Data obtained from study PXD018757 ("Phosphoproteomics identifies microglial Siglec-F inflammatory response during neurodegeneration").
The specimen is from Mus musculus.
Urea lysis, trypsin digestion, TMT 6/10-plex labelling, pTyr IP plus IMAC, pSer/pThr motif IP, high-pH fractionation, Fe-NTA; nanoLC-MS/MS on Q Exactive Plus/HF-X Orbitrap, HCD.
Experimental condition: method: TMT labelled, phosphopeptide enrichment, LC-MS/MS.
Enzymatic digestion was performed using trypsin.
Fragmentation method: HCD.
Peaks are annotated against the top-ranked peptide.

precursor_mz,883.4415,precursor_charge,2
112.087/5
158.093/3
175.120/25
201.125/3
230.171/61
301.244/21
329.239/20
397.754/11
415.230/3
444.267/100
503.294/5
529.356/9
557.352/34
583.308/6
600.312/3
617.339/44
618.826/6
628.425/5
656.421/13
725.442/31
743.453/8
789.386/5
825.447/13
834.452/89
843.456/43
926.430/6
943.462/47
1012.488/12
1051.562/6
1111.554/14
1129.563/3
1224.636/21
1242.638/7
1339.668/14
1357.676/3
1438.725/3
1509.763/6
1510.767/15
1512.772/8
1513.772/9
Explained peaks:
175.12 → y1
503.29 → y5
617.34 → y6
789.39 → y8
943.46 → y10
329.24 → b1
444.27 → b2
557.35 → b3
656.42 → b4
158.09 → y1-NH3
415.23 → y4-NH3
600.31 → y6-NH3
926.43 → y10-NH3
1012.49 → y11-H3PO4
1111.55 → y12-H3PO4
1224.64 → y13-H3PO4
1339.67 → y14-H3PO4
725.44 → b5-H3PO4
1051.56 → b9-H3PO4
301.24 → a1
529.36 → a3
628.43 → a4
834.45 → precursor-H3PO4²⁺
201.13 → internal SL
112.09 → Imm-R-NH3
230.17 → tag ion
Proposed sequence: [TMT6plex]-VDIVS[Phospho]PGGDNAGSLR
Reliability: secure, 99%
Modifications: a TMT 6/10/11-plex tag on the N-terminus and phosphorylation on S5
Chemical formula: C68[13C]4H122N20[15N]O28P
Calculated mass: 1764.8610 Da
Bond coverage: 9 of 14
From protein: G protein-regulated inducer of neurite outgrowth 1 (Gprin1, Q3UNH4)
Position in protein: 178-192
Organism: Mus musculus
Neutral mass: 1764.868 Da
Order not shown by the fragments: P6-G7, G8-D9, A11-L14